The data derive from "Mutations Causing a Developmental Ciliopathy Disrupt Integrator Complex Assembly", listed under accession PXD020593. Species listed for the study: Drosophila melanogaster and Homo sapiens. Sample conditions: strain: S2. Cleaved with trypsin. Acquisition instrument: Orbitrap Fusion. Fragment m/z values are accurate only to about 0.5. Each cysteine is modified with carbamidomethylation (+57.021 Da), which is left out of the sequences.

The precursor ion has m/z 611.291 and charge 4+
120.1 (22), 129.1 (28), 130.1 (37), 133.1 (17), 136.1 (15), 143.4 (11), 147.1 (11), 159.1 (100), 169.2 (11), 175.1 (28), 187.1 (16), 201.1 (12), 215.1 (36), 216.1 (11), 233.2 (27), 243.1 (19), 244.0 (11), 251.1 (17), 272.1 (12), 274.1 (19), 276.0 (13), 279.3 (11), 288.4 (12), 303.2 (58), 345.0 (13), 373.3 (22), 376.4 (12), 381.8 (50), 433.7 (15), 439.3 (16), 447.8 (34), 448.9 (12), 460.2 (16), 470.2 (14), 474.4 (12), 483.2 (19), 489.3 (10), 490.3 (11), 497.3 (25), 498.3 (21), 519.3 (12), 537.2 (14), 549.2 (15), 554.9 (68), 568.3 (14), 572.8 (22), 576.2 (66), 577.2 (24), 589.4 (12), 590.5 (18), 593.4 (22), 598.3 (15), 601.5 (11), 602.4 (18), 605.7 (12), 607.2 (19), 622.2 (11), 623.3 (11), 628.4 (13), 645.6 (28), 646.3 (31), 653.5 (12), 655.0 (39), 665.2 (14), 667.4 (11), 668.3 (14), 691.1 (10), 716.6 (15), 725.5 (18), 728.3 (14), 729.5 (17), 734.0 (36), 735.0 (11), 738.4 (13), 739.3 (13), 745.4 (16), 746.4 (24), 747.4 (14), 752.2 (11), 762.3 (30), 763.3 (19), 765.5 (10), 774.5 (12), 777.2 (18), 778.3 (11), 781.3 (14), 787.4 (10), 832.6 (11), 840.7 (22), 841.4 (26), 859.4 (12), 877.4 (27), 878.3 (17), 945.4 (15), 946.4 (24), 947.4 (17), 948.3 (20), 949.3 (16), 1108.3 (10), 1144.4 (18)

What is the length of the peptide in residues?
Number of residues: 20.

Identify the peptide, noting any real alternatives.
LEEDRHNVDISWADWGTDKR
Confidence in the match: secure
Other candidates: none close

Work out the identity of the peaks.
immonium W = 159.1, y1+ = 175.1, a2+ = 215.1, b2+ = 243.1, y2+ = 303.2, y6++ = 381.8, b7++ = 447.8, b8++ = 497.3, y4+ = 519.3, b9++ or y14+++ = 554.9, y5+ = 576.2, y5+ iso1 = 577.2, b11++ = 655.0, y12++ = 725.5, y18+++ = 734.0, y6+ or b6-H2O+ = 762.3, y7-H2O+ = 859.4, y7+ = 877.4, y7+ iso1 = 878.3, y8+ = 948.3

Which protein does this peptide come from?
BRMS1 transcriptional repressor (Brms1, Q9VYI2, Drosophila melanogaster), residues 166 to 185.